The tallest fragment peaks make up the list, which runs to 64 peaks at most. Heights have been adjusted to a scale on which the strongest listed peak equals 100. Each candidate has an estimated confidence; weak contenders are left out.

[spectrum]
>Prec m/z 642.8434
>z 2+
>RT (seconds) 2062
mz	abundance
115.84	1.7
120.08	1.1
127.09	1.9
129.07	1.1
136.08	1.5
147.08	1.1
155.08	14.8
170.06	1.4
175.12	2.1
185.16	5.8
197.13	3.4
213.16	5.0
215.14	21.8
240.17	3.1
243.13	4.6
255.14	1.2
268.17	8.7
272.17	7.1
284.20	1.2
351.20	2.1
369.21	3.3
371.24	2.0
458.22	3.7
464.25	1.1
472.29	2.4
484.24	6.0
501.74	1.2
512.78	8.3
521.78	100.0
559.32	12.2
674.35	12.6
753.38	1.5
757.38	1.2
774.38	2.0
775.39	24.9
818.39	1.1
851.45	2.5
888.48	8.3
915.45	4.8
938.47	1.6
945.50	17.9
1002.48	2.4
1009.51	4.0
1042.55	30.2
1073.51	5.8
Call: EIPGLTDSTVPR [99%]
Monoisotopic mass: 1283.6721 Da
Precursor mass error: +0.1 ppm
Intensity explained: 84%
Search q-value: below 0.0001
Measured neutral mass: 1283.672 Da
Residues whose order the peaks leave open: E1-I2
Identified fragments:
ion	m/z
internal PG-CO	127.09
internal PG	155.08
y_1	175.12
internal VP	197.13
a_2	215.14
b_2	243.13
y_2-NH3	255.14
internal IPG	268.17
y_2	272.17
internal PGLT	369.21
y_3	371.24
y_9-H2O(2+)	464.25
y_4	472.29
internal PGLTD	484.24
y_10-H2O(2+)	512.78
y_10(2+)	521.78
y_5	559.32
y_6	674.35
y_7-H2O	757.38
y_7	775.39
y_8	888.48
y_9	945.50
y_10	1042.55

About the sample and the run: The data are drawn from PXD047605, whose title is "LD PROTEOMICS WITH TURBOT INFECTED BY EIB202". The sample analysed here came from Scophthalmus maximus. Experimental condition: material: liver lipid droplets; time: 48 hours post-injection; treatment: PBS injection (control). Cleaved with trypsin. For these measurements the instrument was Q Exactive HF and fragmentation was done by HCD.